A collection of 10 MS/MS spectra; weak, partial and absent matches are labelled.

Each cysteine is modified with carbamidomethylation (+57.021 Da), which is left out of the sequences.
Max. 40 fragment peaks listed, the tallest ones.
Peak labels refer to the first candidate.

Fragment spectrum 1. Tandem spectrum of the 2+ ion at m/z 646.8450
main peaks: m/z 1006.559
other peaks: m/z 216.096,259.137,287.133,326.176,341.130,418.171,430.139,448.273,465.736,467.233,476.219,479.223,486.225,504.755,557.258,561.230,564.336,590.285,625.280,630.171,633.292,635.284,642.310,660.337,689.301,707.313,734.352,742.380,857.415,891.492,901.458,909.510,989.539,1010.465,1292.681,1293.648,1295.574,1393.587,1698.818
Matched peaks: no assignments
Call: not identified

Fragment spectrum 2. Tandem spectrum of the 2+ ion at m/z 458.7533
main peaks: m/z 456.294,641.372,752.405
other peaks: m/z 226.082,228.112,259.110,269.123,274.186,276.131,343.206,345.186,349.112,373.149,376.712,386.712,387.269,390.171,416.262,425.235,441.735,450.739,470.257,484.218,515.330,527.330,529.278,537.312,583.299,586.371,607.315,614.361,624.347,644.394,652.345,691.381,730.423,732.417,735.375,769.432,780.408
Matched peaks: no assignments
Call: no reliable match

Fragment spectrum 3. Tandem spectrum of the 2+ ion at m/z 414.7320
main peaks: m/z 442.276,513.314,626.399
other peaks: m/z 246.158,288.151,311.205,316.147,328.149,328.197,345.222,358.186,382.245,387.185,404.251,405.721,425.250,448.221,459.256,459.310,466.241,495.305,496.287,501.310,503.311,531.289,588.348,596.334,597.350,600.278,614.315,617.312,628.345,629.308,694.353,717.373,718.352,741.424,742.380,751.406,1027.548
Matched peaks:
m/z 246.158: y2 +AR
m/z 345.222: y3 +V
m/z 442.276: y4 +P
m/z 513.314: y5 +A
m/z 626.399: y6 +I
m/z 741.424: y7 +D
m/z 316.147: b3 +SDI
m/z 387.185: b4 +A
m/z 328.197: y3-NH3
m/z 425.250: y4-NH3
m/z 496.287: y5-NH3
m/z 288.151: a3
m/z 405.721: precursor-H2O++
Call: SDIAPVAR
Confidence in the match: 95%
Other contenders: none in contention
Formula: C35H61N11O12; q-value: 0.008

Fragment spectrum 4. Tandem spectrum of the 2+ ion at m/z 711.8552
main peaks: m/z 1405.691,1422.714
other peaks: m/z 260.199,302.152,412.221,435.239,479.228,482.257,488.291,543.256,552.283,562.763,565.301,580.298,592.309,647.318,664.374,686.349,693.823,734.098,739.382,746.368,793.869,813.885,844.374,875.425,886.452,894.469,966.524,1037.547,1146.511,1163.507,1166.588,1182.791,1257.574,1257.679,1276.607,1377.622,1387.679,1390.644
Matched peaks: no assignments
Call: no reliable match

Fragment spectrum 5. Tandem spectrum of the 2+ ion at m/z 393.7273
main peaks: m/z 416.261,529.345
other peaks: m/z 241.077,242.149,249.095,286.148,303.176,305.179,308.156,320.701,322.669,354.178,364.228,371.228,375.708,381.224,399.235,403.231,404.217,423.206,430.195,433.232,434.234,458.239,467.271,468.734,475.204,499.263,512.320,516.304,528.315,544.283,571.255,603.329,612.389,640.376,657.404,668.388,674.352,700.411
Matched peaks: no assignments
Call: none found

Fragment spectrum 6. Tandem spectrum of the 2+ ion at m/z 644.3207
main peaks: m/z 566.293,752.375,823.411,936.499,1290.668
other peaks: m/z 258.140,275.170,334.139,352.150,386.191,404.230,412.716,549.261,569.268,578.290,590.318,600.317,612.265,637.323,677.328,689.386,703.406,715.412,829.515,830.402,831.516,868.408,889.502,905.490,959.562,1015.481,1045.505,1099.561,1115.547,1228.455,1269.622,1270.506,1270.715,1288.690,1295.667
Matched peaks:
m/z 823.411: y7
m/z 936.499: y8 +I
m/z 1099.561: y9 +Y
m/z 352.150: b3 +TSY
m/z 334.139: b3-H2O
Call: TSYIIM[+15.9949]FGPDK
Confidence in the match: 25%
Other contenders: none in contention

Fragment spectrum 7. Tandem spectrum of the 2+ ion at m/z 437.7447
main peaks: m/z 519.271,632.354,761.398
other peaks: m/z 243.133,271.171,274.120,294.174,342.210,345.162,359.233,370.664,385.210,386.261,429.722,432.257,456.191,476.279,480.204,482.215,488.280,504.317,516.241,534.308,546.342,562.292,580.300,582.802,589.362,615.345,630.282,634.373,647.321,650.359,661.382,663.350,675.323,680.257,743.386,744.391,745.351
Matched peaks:
m/z 359.233: y3 +ALR
m/z 519.271: y4 +C
m/z 632.354: y5 +I
m/z 761.398: y6 +E
m/z 243.133: b2 +LE
m/z 516.241: b4 +IC
m/z 271.171: y2-NH3
m/z 342.210: y3-NH3
m/z 743.386: y6-H2O
m/z 274.120: internal-IC
Call: LEICALR
Confidence in the match: 75%
Other contenders: none in contention

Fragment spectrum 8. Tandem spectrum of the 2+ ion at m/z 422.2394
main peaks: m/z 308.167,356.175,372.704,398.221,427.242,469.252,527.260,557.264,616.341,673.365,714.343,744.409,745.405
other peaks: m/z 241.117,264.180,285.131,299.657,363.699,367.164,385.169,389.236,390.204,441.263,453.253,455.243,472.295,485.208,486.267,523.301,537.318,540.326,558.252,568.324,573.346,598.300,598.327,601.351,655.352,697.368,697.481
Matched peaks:
m/z 389.236: y3 +LEK
m/z 673.365: y5 +HF
m/z 744.409: y6 +A
m/z 372.704: y6++
m/z 308.167: b3 +VAH
m/z 455.243: b4 +F
m/z 568.324: b5 +L
m/z 697.368: b6 +E
m/z 655.352: y5-H2O
m/z 363.699: y6-H2O++
m/z 427.242: a4
m/z 540.326: a5
m/z 390.204: internal-FLE
m/z 398.221: internal-HFL
m/z 469.252: internal-AHFL
m/z 527.260: internal-HFLE
Call: VAHFLEK
Confidence in the match: 85%
Other contenders: none in contention
Formula: C40H62N10O10; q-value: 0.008

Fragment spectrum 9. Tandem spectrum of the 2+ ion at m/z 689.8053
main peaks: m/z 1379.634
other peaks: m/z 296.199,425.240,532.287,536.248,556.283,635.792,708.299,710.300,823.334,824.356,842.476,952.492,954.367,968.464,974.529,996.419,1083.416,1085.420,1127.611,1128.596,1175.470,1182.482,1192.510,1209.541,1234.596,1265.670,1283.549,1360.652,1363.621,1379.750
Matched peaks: no assignments
Call: not identified

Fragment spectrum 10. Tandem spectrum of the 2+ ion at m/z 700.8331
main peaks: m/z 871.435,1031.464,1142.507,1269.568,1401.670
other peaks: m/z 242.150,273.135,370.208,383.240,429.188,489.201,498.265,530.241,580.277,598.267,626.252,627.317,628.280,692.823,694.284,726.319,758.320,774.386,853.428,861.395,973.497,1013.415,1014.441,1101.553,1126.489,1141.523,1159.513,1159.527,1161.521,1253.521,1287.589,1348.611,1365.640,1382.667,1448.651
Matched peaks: no assignments
Call: no confident match

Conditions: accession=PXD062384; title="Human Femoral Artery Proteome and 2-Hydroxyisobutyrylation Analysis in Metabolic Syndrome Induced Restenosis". The material is from Homo sapiens. Digestion enzyme: trypsin. MS instrument: timsTOF Pro. Multiply charged fragments may be listed at their singly charged m/z, since the data were charge-deconvoluted.